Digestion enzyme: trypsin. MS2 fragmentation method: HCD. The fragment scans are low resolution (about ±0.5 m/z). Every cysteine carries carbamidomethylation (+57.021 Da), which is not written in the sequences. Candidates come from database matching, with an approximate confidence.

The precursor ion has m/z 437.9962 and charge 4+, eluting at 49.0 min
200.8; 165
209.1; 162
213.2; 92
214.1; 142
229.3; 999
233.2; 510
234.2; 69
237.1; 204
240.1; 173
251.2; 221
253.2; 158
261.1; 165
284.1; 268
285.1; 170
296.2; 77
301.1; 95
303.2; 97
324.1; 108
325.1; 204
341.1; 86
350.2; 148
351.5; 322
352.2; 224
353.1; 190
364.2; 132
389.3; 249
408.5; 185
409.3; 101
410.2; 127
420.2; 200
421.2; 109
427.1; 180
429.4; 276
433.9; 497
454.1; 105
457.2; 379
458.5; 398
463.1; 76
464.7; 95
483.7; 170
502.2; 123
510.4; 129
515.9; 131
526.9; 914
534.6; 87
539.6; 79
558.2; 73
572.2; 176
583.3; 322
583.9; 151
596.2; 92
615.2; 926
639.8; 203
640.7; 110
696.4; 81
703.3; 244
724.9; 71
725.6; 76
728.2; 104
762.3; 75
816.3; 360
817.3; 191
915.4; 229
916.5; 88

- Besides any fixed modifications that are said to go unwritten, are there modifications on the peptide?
  Negative.

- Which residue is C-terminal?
  Arginine [R].

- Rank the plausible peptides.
  * WNGLIIHVLMDGPKR: very high, 99%

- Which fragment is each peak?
  229.3: y4²⁺, 526.9: y9²⁺, 458.5: y8²⁺, 457.2: y4, 816.3: y7, 351.5: y9³⁺, 583.3: y10²⁺, 703.3: y6, 915.4: y8, 639.8: y11²⁺, 817.3: y7 M+1, 427.1: y11³⁺, 572.2: y5, 200.8: y3²⁺, 454.1: b4-NH3, 303.2: y2, 301.1: b2, 916.5: y8 M+1, 341.1: b3-NH3, 696.4: y12²⁺, 724.9: y13²⁺